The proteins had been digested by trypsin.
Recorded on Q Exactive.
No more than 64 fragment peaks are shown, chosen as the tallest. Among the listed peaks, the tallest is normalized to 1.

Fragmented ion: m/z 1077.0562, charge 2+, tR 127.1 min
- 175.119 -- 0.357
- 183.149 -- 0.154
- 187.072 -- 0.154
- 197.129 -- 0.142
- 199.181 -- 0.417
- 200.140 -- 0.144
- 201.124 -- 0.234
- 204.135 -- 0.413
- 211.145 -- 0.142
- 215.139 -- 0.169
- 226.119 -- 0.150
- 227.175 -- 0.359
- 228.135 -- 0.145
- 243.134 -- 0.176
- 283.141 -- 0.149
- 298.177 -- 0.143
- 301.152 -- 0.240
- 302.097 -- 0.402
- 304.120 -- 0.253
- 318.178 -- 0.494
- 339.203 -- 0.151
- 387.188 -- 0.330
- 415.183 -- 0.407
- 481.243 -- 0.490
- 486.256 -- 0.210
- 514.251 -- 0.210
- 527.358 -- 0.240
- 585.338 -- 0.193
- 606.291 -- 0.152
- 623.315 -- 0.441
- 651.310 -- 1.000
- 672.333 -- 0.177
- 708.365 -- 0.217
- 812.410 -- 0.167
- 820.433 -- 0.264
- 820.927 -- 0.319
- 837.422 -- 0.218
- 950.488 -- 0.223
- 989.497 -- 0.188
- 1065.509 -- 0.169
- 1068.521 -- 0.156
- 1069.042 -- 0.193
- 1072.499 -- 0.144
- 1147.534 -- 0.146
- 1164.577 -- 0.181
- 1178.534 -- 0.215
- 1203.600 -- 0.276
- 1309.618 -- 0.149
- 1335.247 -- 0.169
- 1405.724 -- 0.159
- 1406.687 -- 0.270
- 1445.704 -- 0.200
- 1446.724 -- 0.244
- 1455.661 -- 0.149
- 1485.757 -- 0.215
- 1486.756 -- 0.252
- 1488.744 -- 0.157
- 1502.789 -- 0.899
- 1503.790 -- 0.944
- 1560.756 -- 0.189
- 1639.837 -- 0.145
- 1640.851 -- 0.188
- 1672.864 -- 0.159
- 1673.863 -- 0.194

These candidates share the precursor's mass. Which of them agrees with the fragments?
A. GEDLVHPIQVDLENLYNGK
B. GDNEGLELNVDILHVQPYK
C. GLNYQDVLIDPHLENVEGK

A, GEDLVHPIQVDLENLYNGK. Matches (b and y ions) = 21 for A, 0 for B and 1 for C.

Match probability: 0.99
Peak identities: 651.310 b6, 1503.790 y13 iso1, 1502.789 y13, 318.178 y3, 481.243 y4, 623.315 a6, 204.135 y2, 415.183 b4, 302.097 b3, 387.188 a4, 820.927 y14++ iso1, 1203.600 b11, 820.433 y14++, 1486.756 y13-NH3 iso1, 301.152 y3-NH3, 950.488 y8, 837.422 y7, 708.365 y6, 1485.757 y13-NH3, 514.251 b5, 486.256 b9-H2O++, 1445.704 b13, 1673.863 b15 iso1, 989.497 b9, 1640.851 y14 iso1, 1164.577 y10, 243.134 internal LE, 1065.509 y9, 215.139 internal LE-CO, 1405.724 y12, 1672.864 b15, 1068.521 precursor-NH3++, 187.072 b2, 183.149 internal PI-CO, 339.203 internal PIQ, 1639.837 y14, 228.135 internal QV, 200.140 internal QV-CO, 211.145 internal PI